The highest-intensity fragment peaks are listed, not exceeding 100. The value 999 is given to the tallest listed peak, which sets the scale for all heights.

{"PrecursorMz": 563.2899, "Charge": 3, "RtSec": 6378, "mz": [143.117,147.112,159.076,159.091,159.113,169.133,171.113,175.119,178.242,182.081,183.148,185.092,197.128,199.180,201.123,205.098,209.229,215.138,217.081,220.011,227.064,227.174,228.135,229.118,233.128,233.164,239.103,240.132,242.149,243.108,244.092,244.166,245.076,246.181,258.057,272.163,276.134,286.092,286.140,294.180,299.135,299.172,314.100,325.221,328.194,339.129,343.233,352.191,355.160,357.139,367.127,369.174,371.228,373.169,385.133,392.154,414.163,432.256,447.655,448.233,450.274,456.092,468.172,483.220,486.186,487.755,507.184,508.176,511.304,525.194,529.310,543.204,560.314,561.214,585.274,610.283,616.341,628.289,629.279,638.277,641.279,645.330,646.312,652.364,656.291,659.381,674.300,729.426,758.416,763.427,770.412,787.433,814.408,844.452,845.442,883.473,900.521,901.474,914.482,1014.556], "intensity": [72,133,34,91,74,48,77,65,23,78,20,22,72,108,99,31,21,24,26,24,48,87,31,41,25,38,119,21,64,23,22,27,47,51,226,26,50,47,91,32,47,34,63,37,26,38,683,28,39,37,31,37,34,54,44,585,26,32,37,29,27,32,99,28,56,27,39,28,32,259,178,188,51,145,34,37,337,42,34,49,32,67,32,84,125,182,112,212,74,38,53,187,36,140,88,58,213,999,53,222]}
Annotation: int. GI-CO (143.117), y1 (147.112), int. SA (159.076), imm. W (159.091), int. PV-CO (169.133), int. GI (171.113), int. PV (197.128), int. IL-CO (199.180), int. LS (201.123), a2 (217.081), b2-H2O (227.064), int. IL (227.174), int. DL (229.118), b2 (245.076), y2 (246.181), int. LGD (286.140), b3-H2O (314.100), y3-H2O (325.221), y3 (343.233), int. GDLS (373.169), b4-H2O (385.133), b5-H2O (486.186), y4-H2O (511.304), y4 (529.310), b6-H2O (543.204), b6 (561.214), y5 (616.341), b7-H2O (656.291), b7 (674.300), y6 (729.426), y7 (844.452), y8-H2O (883.473), y8 (901.474), y9 (1014.556)
Peptide: EDSATGILGDLSWPVK, probability 0.99
Error: +0.8 ppm | Share of listed intensity explained: 54% | Bonds covered: 11 of 15 | Source protein: Mesencephalic astrocyte-derived neurotrophic factor homolog (g.10244, A0A1B6GB35) | Precursor neutral mass: 1686.848 Da

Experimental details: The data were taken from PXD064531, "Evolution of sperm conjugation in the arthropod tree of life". Sample details: organism: Cuerna striata; material: spermatostyles (pooled from several males); extract: SDS-PAGE gel slice, in-gel tryptic digest; fraction: gel slice 4. Proteins were digested with trypsin. Instrument = Orbitrap Fusion Lumos.